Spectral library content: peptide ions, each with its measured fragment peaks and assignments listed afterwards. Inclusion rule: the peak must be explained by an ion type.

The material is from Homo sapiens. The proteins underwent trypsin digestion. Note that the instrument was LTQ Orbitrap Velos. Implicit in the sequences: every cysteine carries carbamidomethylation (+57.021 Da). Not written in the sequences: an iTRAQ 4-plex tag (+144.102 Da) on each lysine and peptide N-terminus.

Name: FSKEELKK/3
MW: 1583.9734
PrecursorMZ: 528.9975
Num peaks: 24
145.108 41 cleaved tag
264.183 7 a1
282.212 9 y2^2
291.216 65 y1
292.180 13 b1
338.753 68 y3^2
390.731 16 b4^2
394.270 8 y4-18^2
403.274 26 y4^2
431.944 6 y7^3
455.251 26 b5^2
467.798 9 y5^2
522.998 41 p-18^3
563.415 23 y2
603.896 17 y6^2
618.329 6 SKEE internal
638.405 7 y7-18^2
647.412 100 y7^2
651.413 7 b3
676.499 22 y3
780.452 20 b4
805.542 12 y4
909.496 22 b5
934.579 9 y5
Estimated confidence: 0.99

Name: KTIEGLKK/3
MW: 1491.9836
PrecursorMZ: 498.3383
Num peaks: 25
145.108 28 cleaved tag
209.158 6 b1^2
259.682 10 b2^2
291.217 38 y1
338.754 6 y3^2
367.265 100 y4^2
380.746 17 b4^2
409.257 11 b5^2
417.307 7 b1
422.782 6 y5-18^2
431.787 13 y5^2
488.328 8 y6^2
492.335 32 p-18^3
518.357 8 b2
538.853 31 y7^2
563.415 24 y2
601.900 19 b7^2
631.443 9 b3
732.493 7 a4
733.523 30 y4
760.486 29 b4
817.508 7 b5
844.557 6 y5-18
862.567 16 y5
1076.697 7 y7
Estimated confidence: 0.90